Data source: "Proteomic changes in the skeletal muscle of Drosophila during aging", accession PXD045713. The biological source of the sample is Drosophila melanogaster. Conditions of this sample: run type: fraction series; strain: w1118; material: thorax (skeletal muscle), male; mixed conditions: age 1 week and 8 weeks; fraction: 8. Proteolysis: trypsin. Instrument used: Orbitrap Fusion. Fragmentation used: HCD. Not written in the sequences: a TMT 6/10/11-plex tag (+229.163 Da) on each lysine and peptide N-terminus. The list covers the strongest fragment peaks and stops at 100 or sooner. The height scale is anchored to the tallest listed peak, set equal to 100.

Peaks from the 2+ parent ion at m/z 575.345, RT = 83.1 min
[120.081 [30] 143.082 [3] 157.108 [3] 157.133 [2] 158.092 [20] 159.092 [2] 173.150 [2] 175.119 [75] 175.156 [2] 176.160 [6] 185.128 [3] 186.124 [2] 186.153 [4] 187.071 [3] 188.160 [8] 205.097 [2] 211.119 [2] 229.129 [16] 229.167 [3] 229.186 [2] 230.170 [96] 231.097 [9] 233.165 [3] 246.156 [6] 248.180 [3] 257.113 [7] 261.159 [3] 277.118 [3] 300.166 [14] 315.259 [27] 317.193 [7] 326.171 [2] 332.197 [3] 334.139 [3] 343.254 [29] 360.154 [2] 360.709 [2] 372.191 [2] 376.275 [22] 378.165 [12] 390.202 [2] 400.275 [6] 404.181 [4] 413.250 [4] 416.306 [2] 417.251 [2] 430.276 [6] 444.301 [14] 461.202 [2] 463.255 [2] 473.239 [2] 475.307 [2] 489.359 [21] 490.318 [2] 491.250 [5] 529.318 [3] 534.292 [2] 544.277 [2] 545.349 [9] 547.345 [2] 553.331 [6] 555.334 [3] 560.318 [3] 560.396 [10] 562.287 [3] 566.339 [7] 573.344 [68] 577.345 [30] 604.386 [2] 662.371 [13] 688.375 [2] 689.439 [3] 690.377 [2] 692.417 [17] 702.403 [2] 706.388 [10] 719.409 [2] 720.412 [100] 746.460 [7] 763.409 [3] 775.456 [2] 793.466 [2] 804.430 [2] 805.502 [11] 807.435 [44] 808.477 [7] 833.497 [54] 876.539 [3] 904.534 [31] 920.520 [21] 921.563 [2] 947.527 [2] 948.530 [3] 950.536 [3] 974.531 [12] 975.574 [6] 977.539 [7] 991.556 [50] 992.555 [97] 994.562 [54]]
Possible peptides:
* LTEFLAAR (confidence 0.99)
Modifications: only the fixed ones
Formula: C50[13C]4H89N12[15N]O14
Calculated mass: 1148.6756 Da
Explained intensity: 64%
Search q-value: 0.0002
Protein's organism: Drosophila melanogaster
Neutral mass: 1148.675 Da
Order taken from the database: none
Fragment ions: 175.119 (y1), 246.156 (y2), 317.193 (y3), 430.276 (y4), 577.345 (y5), 706.388 (y6), 807.435 (y7), 343.254 (b1), 444.301 (b2), 573.344 (b3), 720.412 (b4), 833.497 (b5), 904.534 (b6), 975.574 (b7), 157.108 (y1-18), 158.092 (y1-17), 229.129 (y2-17), 300.166 (y3-17), 413.250 (y4-17), 560.318 (y5-17), 688.375 (y6-18), 555.334 (b3-18), 702.403 (b4-18), 315.259 (a1), 416.306 (a2), 545.349 (a3), 692.417 (a4), 805.502 (a5), 876.539 (a6), 566.339 (prec-18(2+)), 143.082 (AA internal), 157.133 (LA-28 internal), 185.128 (LA internal), 231.097 (TE internal), 233.165 (FL-28 internal), 261.159 (FL internal), 277.118 (EF internal), 332.197 (FLA internal), 360.154 (TEF-18 internal), 372.191 (EFL-18 internal), 378.165 (TEF internal), 390.202 (EFL internal), 491.250 (TEFL internal), 120.081 (imm F), 230.170 (cleaved tag)